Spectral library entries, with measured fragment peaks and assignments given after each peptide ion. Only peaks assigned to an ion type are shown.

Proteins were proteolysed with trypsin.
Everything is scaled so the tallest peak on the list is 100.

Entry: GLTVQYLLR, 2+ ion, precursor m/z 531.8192
143.1182 [61] a2
158.0925 [6] y1-NH3
171.1131 [27] b2
173.1288 [40] internal TV-CO
175.1201 [30] y1
201.1236 [9] internal TV
254.1493 [33] b3-H2O
272.1615 [24] b3
288.2022 [11] y2
401.2870 [15] y3
564.3498 [47] y4
675.3841 [20] y5-NH3
692.4082 [100] y5
791.4810 [36] y6
892.5187 [48] y7
Certainty: almost certain

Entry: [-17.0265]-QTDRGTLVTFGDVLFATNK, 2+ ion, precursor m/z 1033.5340
120.0806 [50] imm(F)
129.1023 [57] y1-H2O
147.1128 [21] y1
261.1552 [58] y2
362.2028 [49] y3
421.1714 [27] internal TFGD
433.2435 [45] y4
580.3089 [38] y5
755.3599 [21] b7
792.4508 [21] y7
826.4357 [24] a8
854.4339 [63] b8
869.9728 [25] y16++
955.4817 [29] b9
1024.5291 [34] precursor-H2O++
1274.5991 [100] b12
1373.6698 [53] b13
1486.7598 [38] b14
Certainty: almost certain

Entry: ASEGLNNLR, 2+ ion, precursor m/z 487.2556
102.0553 [30] imm(E)
131.0813 [20] a2
141.0657 [13] b2-H2O
159.0761 [16] b2
175.1189 [29] y1
270.1086 [7] b3-H2O
274.1052 [6] internal SEG
288.2014 [11] y2
402.2424 [13] y3
516.2887 [42] y4
629.3736 [18] y5
686.3930 [100] y6
815.4380 [45] y7
902.4677 [14] y8
Certainty: almost certain

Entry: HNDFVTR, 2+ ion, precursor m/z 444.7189
110.0715 [100] imm(H)
112.0869 [2] imm(R-NH3)
120.0808 [3] imm(F)
158.0924 [4] y1-NH3
175.1190 [17] y1
235.0827 [7] b2-NH3
252.1091 [11] b2
259.1409 [5] y2-NH3
276.1663 [3] y2
367.1369 [3] b3
375.2348 [3] y3
377.1449 [5] internal NDF
522.3028 [23] y4
613.2746 [2] b5
637.3296 [17] y5
734.3474 [6] y6-NH3
751.3721 [49] y6
Certainty: almost certain

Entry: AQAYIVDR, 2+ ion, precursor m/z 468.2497
101.0710 [2] imm(Q)
112.0870 [2] imm(R-NH3)
136.0757 [13] imm(Y)
158.0920 [4] y1-NH3
172.1077 [3] a2
175.1190 [42] y1
182.0926 [1] b2-H2O
183.0764 [34] b2-NH3
200.1029 [53] b2
207.1123 [4] internal AY-CO
235.1074 [8] internal AY
249.1601 [4] internal YI-CO
254.1130 [3] b3-NH3
271.1403 [13] b3
273.1201 [6] y2-NH3
277.1545 [2] internal YI
290.1455 [5] y2
348.1918 [8] internal AYI
371.2022 [1] y3-H2O
372.1858 [6] y3-NH3
389.2159 [18] y3
423.7258 [8] y7-H2O++
447.2590 [1] internal AYIV
485.2680 [3] y4-NH3
502.2981 [26] y4
665.3607 [42] y5
719.3732 [2] y6-NH3
736.3978 [100] y6
847.4313 [19] y7-NH3
Certainty: almost certain

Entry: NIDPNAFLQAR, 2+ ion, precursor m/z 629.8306
120.0814 [6] imm(F)
175.1194 [10] y1
200.1392 [89] a2
211.1079 [10] b2-NH3
212.1033 [8] internal PN
228.1339 [23] b2
242.1514 [3] internal LQ
246.1556 [5] y2
283.1394 [7] internal PNA
326.1351 [7] b3-NH3
343.1609 [11] b3
374.2110 [7] y3
458.7544 [11] y8++
487.2995 [12] y4
634.3683 [15] y5
705.4043 [17] y6
819.4453 [13] y7
899.4681 [4] y8-NH3
916.4967 [100] y8
1031.5272 [42] y9
Certainty: almost certain